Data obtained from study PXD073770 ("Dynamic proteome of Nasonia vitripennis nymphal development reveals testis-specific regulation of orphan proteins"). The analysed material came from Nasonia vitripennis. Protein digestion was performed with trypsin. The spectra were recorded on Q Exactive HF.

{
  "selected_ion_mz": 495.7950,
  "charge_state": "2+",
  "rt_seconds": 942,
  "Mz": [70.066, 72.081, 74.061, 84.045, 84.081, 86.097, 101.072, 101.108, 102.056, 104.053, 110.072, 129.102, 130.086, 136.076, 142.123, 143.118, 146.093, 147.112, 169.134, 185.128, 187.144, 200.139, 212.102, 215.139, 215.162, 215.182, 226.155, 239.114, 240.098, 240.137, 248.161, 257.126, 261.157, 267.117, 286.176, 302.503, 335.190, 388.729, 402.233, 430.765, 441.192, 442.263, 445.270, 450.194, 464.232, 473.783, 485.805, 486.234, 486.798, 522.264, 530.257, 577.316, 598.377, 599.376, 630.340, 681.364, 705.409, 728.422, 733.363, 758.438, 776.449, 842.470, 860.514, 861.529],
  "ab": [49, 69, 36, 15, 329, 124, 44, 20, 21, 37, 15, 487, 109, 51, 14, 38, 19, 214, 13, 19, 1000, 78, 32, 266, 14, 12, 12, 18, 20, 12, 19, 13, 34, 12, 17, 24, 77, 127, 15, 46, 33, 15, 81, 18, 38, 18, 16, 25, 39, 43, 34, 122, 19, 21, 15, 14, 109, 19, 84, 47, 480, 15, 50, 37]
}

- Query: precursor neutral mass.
  Using (m/z − 1.00728) × 2, the mass is 989.575 Da.

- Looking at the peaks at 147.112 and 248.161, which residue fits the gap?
  The gap equals 101.049 and corresponds to threonine (T), which has a residue mass of 101.048.

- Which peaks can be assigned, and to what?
  147.11: y1 +K | 248.16: y2 +T | 335.19: y3 +S | 464.23: y4 +E | 577.32: y5 +L | 705.41: y6 +K | 776.45: y7 +A | 388.73: y7^2+ | 445.27: y8^2+ +I | 215.14: b2 +TI | 286.18: b3 +A | 129.10: y1-18 | 130.09: y1-17 | 758.44: y7-18 | 74.06: a1 | 187.14: a2 | 185.13: int(IA) | 200.14: int(AK) | 442.26: int(AKLE) | 84.05: imm. E-18 | 84.08: imm. K-17 | 86.10: imm. L/I | 101.11: imm. K | 102.06: imm. E

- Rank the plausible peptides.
  TIAKLESTK, probability 99%

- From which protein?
  Alanine--tRNA ligase (A0A7M7QGL2), residues 395 to 403.

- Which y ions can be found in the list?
  y1, y2, y3, y4, y5, y6, y7 and y8.

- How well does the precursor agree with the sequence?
  The computed m/z is 495.7951; the error is therefore -0.3 ppm.